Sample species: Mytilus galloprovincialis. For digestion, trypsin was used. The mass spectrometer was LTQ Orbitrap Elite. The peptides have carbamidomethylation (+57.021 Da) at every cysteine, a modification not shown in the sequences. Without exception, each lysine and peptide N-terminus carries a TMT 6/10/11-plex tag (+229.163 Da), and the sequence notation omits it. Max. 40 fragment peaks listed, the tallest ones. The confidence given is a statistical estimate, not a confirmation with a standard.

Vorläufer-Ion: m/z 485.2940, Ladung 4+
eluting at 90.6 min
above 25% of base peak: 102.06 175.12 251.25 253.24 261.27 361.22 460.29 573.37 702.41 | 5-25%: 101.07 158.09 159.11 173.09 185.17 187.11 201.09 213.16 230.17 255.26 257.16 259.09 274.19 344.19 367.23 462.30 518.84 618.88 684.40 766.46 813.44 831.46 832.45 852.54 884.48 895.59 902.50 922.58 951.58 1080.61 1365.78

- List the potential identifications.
  #1 HKQALAEELVSVR, probability 99%

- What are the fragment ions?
  175.12	y1
274.19	y2
361.22	y3
460.29	y4
573.37	y5
702.41	y6
831.46	y7
902.50	y8
367.23	b1
852.54	b3
462.30	b4++
518.84	b5++
618.88	b7++
1365.78	b8
158.09	y1-NH3
257.16	y2-NH3
344.19	y3-NH3
684.40	y6-H2O
813.44	y7-H2O
884.48	y8-H2O
159.11	internal-VS-CO
173.09	internal-AE-CO
185.17	internal-LV-CO
187.11	internal-VS
201.09	internal-AE
213.16	internal-LV
259.09	internal-EE
101.07	Imm-Q
102.06	Imm-E
230.17	tag ion

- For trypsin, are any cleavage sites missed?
  1 found, after K2.

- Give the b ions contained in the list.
  b1, b3, b4, b5, b7 and b8.

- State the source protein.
  Rootletin (MGAL_10B030738, A0A8B6DTX0), residues 881 to 893.

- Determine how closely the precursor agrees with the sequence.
  Calculated m/z: 485.2939; error: +0.3 ppm.